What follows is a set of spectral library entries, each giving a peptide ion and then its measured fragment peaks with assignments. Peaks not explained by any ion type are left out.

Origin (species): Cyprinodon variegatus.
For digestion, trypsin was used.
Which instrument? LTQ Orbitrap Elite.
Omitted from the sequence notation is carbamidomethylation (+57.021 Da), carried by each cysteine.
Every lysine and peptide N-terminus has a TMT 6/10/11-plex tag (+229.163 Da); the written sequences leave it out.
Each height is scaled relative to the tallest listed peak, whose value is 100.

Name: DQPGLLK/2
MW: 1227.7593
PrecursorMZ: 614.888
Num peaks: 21
101.071 4 imm Q
230.170 93 cleaved tag
268.166 16 internal PGL
345.197 100 b1+
376.276 58 y1+
381.249 3 internal PGLL
473.255 50 b2+
489.360 29 y2+
570.308 6 b3+
599.334 4 a4+
602.442 8 y3+
606.371 5 precursor-NH3++
627.330 24 b4+
659.465 19 y4+
712.419 28 a5+
740.413 33 b5+
756.517 84 y5+
853.498 15 b6+
867.548 16 y6-NH3+
884.572 8 y6+
1228.766 93 precursor+
ID confidence: 99%

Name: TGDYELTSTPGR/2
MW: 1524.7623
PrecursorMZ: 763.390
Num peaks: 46
102.055 5 imm E
112.087 10 imm R-NH3
136.076 19 imm Y
155.082 8 internal PG
158.092 11 y1-NH3+
175.119 44 y1+
215.114 11 y2-NH3+
215.139 4 internal LT
230.170 71 cleaved tag
232.141 4 y2+
251.103 4 internal DY-CO
265.119 4 internal YE-CO
279.097 4 internal DY
293.114 12 internal YE
303.223 13 a1+
312.167 64 y3-NH3+
329.193 53 y3+
331.219 11 b1+
336.119 7 internal GDY
388.238 6 b2+
408.139 4 internal DYE
413.213 6 y4-NH3+
430.239 9 y4+
465.163 5 internal GDYE
503.266 75 b3+
517.275 16 y5+
600.309 3 y6-H2O+
618.318 10 y6+
638.334 6 a4+
666.330 35 b4+
731.405 23 y7+
767.376 22 a5+
795.372 100 b5+
860.443 9 y8+
880.458 7 a6+
908.455 31 b6+
981.506 6 a7+
1005.499 4 y9-H2O+
1009.498 13 b7+
1023.511 51 y9+
1068.534 4 a8+
1078.517 8 b8-H2O+
1096.536 11 b8+
1138.530 5 y10+
1195.560 12 y11+
1525.770 37 precursor+
ID confidence: 99%

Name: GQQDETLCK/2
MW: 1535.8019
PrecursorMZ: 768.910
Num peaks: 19
230.170 100 cleaved tag
259.199 4 a1+
287.192 17 b1+
376.276 17 y1+
387.256 12 a2+
415.251 18 b2+
515.315 5 a3+
536.307 22 y2+
543.310 11 b3+
641.311 8 b4-NH3+
649.391 15 y3+
658.336 38 b4+
750.436 9 y4+
759.385 11 a5+
787.383 28 b5+
860.431 11 a6+
888.423 26 b6+
994.508 12 y6+
1536.810 52 precursor+
ID confidence: 99%

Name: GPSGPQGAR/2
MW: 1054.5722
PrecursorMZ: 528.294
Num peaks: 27
101.071 1 imm Q
112.087 3 imm R-NH3
158.093 7 y1-NH3+
175.119 15 y1+
229.130 2 y2-NH3+
230.170 16 cleaved tag
246.157 1 y2+
259.197 4 a1+
286.151 3 y3-NH3+
287.192 9 b1+
303.178 3 y3+
414.210 2 y4-NH3+
443.281 3 a3+
453.267 1 b3-H2O+
471.276 6 b3+
510.287 2 b4-H2O+
511.261 5 y5-NH3+
568.284 4 y6-NH3+
585.310 5 y6+
672.342 5 y7+
725.415 6 a6+
752.368 4 y8-NH3+
753.411 5 b6+
769.395 9 y8+
782.436 2 a7+
810.435 5 b7+
1055.583 100 precursor+
ID confidence: 99%

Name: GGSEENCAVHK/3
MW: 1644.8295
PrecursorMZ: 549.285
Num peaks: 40
102.055 13 imm E
110.071 25 imm H
133.043 21 imm C(cam)
204.081 3 internal CA-CO
226.083 2 internal EN-H2O
230.170 35 cleaved tag
232.075 2 internal CA
237.135 3 internal VH
241.083 2 internal EE-H2O
244.094 2 internal EN
259.093 1 internal EE
287.194 1 b1+
306.706 2 y3++
316.221 1 a2+
344.212 5 b2+
346.119 3 internal NCA
376.276 58 y1+
403.251 6 a3+
413.236 3 b3-H2O+
431.245 16 b3+
495.323 2 y2-H2O+
513.335 100 y2+
532.293 15 a4+
542.277 2 b4-H2O+
560.288 48 b4+
612.403 15 y3+
661.335 18 a5+
671.323 4 b5-H2O+
683.438 4 y4+
689.331 50 b5+
775.379 8 a6+
785.359 3 b6-H2O+
786.346 1 b6-NH3+
803.373 35 b6+
843.470 3 y5+
935.407 14 a7+
963.402 14 b7+
1006.443 10 a8+
1034.442 9 b8+
1133.506 2 b9+
ID confidence: 99%

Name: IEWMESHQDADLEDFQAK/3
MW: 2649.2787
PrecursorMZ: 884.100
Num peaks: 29
101.071 11 imm Q
110.071 100 imm H
197.103 11 internal SH-CO
225.098 13 internal SH
230.170 75 cleaved tag
315.258 11 a1+
343.254 13 b1+
376.276 30 y1+
381.150 7 internal HQD
447.314 31 y2+
472.297 55 b2+
558.346 8 y3-NH3+
575.370 13 y3+
630.380 7 a3+
658.379 64 b3+
722.437 21 y4+
728.838 13 b10++
777.839 13 b11-NH3++
786.353 10 b11++
789.417 44 b4+
837.463 28 y5+
890.460 8 a5+
918.455 83 b5+
966.499 13 y6+
987.469 20 b6-H2O+
1005.490 87 b6+
1079.588 9 y7+
1142.545 10 b7+
1385.632 53 b9+
ID confidence: 99%